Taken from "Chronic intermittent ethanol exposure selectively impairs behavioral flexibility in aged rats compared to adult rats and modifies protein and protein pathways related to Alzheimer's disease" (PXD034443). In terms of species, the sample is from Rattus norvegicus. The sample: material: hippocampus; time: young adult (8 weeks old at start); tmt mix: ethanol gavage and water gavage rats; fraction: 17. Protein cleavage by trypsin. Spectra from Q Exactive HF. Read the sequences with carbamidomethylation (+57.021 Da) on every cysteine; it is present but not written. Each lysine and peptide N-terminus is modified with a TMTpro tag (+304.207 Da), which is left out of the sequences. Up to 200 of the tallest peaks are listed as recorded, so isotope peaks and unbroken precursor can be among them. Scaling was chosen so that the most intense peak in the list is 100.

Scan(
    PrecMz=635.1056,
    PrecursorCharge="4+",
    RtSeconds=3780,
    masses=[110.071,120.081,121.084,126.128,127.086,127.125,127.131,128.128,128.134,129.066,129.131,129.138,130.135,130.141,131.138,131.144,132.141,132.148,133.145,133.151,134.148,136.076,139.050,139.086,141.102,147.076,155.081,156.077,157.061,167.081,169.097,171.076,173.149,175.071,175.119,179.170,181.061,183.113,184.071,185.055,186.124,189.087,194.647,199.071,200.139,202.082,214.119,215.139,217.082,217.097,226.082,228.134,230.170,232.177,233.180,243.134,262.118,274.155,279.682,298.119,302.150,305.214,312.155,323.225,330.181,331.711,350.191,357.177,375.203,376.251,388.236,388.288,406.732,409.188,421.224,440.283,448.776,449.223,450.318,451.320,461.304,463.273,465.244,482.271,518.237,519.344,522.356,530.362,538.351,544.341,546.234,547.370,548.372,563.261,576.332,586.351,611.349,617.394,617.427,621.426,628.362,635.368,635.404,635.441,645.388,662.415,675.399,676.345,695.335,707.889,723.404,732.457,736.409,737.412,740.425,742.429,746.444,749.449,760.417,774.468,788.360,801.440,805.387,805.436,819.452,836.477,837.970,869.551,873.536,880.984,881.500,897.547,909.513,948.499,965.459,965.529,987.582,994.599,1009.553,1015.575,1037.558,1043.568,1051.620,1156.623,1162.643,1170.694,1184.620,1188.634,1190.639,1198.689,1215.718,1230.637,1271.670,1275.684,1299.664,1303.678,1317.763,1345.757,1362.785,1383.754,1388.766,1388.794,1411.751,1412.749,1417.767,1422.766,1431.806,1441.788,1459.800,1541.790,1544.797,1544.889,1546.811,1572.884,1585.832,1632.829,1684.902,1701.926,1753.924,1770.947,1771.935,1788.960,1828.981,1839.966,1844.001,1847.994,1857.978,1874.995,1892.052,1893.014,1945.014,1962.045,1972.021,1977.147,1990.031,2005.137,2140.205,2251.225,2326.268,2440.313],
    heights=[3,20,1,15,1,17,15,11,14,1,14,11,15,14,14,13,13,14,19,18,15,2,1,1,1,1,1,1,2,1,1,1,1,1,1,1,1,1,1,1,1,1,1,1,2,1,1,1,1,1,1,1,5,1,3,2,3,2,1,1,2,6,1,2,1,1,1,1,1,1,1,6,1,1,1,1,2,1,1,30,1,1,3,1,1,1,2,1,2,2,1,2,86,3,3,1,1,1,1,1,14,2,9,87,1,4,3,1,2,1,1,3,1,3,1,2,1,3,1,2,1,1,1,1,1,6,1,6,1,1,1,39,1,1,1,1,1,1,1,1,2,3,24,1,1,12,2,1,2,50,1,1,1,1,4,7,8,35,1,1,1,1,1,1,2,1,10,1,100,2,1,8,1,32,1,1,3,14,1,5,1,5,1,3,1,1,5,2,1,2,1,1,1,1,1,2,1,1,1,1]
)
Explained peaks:
y1: 451.32
y2: 548.37
y3: 662.42
y3++: 331.71
y4: 749.45
y5: 836.48
y6: 965.53
b1: 465.24
b2: 897.55
b3: 994.60
b4: 1051.62
b5: 1198.69
b6: 1345.76
b7: 1459.80
b8: 1572.88
b9: 1701.93
b10: 1788.96
b12: 1990.03
y2-H2O: 530.36
y3-NH3: 645.39
y5-NH3: 819.45
y6-NH3: 948.50
b7-H2O: 1441.79
b9-NH3: 1684.90
b10-H2O: 1770.95
b11-H2O: 1857.98
b12-H2O: 1972.02
a2: 869.55
a5: 1170.69
a6: 1317.76
a7: 1431.81
a8: 1544.89
a12: 1962.05
internal PG-CO: 127.09
internal SS-CO: 147.08
internal PG: 155.08
internal SS-H2O: 157.06
internal SS: 175.07
internal SN-H2O: 184.07
internal ES-CO: 189.09
internal ES-H2O: 199.07
internal NL-CO: 200.14
internal SN: 202.08
internal LE-CO: 215.14
internal ES: 217.08
internal NL: 228.13
internal LE: 243.13
internal FN: 262.12
internal PGF: 302.15
internal NLE: 357.18
internal FNL: 375.20
internal FFN: 409.19
internal PGFFN: 563.26
internal PGFFNL: 676.35
imm(F): 120.08
intact tag: 305.21
reporter ion: 126.13
reporter ion: 127.13
reporter ion: 127.13
reporter ion: 128.13
reporter ion: 128.13
reporter ion: 129.13
reporter ion: 129.14
reporter ion: 130.14
reporter ion: 130.14
reporter ion: 131.14
reporter ion: 131.14
reporter ion: 132.14
reporter ion: 132.15
reporter ion: 133.15
reporter ion: 133.15
reporter ion: 134.15
imm(F) 13C: 121.08
Putative peptide: CKPGFFNLESSNPK
ID confidence: high, 99%
Modified residues: only the fixed ones | Calculated monoisotopic mass: 2536.3930 Da | Precursor mass error: +0.1 ppm | Explained intensity: 75% | Backbone bonds with an ion: 13 of 13 | Protein match: Laminin subunit gamma-1 (Lamc1, F1MAA7) | Protein positions: 475-488 | Protein's organism: Rattus norvegicus | Order not shown by the fragments: none